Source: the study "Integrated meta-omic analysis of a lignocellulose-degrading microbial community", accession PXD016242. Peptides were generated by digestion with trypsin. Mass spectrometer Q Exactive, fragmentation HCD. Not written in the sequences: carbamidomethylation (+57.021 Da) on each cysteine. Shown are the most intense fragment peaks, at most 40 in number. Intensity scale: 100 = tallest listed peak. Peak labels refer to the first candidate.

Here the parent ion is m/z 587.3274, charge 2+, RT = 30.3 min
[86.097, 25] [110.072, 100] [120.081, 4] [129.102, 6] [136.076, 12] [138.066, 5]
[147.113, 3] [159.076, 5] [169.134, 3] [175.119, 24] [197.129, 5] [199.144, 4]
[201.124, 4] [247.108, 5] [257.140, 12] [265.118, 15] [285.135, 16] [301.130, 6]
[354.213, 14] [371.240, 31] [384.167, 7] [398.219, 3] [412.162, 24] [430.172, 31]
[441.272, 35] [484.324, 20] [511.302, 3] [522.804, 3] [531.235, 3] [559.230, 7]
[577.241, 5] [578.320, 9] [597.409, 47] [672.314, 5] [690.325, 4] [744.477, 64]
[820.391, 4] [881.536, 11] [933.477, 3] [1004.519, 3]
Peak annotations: 175.12 y_1+, 371.24 y_3+, 484.32 y_4+, 597.41 y_5+, 744.48 y_6+, 881.54 y_7+, 441.27 y_7++, 522.80 y_8++, 430.17 b_3+, 577.24 b_4+, 690.33 b_5+, 354.21 y_3-NH3+, 412.16 b_3-H2O+, 559.23 b_4-H2O+, 672.31 b_5-H2O+, 265.12 a_2+, 578.32 p-H2O++, 169.13 internal PV-CO, 197.13 internal PV, 257.14 internal HF-CO, 285.14 internal HF, 301.13 internal YH, 398.22 internal HFL, 511.30 internal HFLI, 86.10 imm. L/I, 110.07 imm. H, 120.08 imm. F, 136.08 imm. Y
Peptide: EYHFLIPVR, firm, 99%
PTMs: none
Chemical formula: C57H84N14O13
Calculated mass: 1172.6342 Da
Error: +5.1 ppm
Explained intensity: 91%
Backbone bonds with an ion: 7 of 8
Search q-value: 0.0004
Source protein: Glutamate dehydrogenase (gdhA, L7VIT7)
Position in protein: 39-47
Species: Thermoclostridium stercorarium
Order not shown by the fragments: P7-V8